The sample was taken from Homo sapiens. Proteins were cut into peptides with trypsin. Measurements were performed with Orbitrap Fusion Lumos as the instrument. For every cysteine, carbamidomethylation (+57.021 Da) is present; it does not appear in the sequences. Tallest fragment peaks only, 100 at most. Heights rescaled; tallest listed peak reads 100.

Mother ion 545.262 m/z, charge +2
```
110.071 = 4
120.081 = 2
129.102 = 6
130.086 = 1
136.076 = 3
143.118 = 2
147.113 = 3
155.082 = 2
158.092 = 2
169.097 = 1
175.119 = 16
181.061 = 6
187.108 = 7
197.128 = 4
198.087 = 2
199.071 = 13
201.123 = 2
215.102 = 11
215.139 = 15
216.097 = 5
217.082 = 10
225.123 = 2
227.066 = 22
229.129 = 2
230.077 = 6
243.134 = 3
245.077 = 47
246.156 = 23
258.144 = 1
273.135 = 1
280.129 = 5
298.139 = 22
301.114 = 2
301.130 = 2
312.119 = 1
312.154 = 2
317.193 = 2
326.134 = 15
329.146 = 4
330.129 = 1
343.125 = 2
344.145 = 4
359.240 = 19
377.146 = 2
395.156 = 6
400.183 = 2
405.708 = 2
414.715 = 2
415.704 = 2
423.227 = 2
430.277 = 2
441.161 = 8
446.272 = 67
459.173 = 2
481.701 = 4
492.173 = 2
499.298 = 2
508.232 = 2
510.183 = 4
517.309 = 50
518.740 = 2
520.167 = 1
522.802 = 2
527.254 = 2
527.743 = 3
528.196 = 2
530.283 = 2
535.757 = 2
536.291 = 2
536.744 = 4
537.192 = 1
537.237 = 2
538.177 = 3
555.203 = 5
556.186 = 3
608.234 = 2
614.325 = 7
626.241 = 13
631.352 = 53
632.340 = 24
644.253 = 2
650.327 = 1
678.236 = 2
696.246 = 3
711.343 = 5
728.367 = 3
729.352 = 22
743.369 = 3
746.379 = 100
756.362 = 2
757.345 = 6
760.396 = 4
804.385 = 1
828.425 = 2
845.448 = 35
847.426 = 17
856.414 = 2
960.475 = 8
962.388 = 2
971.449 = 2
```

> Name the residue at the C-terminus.
R, that is, arginine.

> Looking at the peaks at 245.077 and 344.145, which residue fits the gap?
Difference 99.068, in line with valine (V) (residue mass 99.068).

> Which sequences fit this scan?
Q[+0.9840]DVDNASLAR
Confidence: 0.99

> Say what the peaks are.
- 158.092: y1-NH3
- 175.119: y1
- 187.108: int(DV-CO)
- 201.123: int(SL)
- 215.102: int(DV)
- 217.082: a2
- 227.066: b2-H2O
- 229.129: y2-NH3
- 230.077: int(DN)
- 245.077: b2
- 246.156: y2
- 301.114: int(DNA)
- 326.134: b3-H2O
- 329.146: int(VDN)
- 330.129: int(DVD)
- 344.145: b3
- 359.240: y3
- 400.183: int(VDNA)
- 414.715: y8-NH3(2+)
- 423.227: y8(2+)
- 441.161: b4-H2O
- 446.272: y4
- 459.173: b4
- 499.298: y5-H2O
- 517.309: y5
- 536.744: precursor-NH3(2+)
- 555.203: b5-H2O
- 556.186: b5-NH3
- 614.325: y6-NH3
- 626.241: b6-H2O
- 631.352: y6
- 644.253: b6
- 728.367: y7-H2O
- 729.352: y7-NH3
- 746.379: y7
- 828.425: y8-NH3
- 845.448: y8
- 960.475: y9

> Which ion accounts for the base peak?
The signal at m/z 746.379 is annotated y7: the last 7 residues (DNASLAR), charge 1+.

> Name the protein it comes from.
Vimentin (VIM, P08670), residues 208 to 217.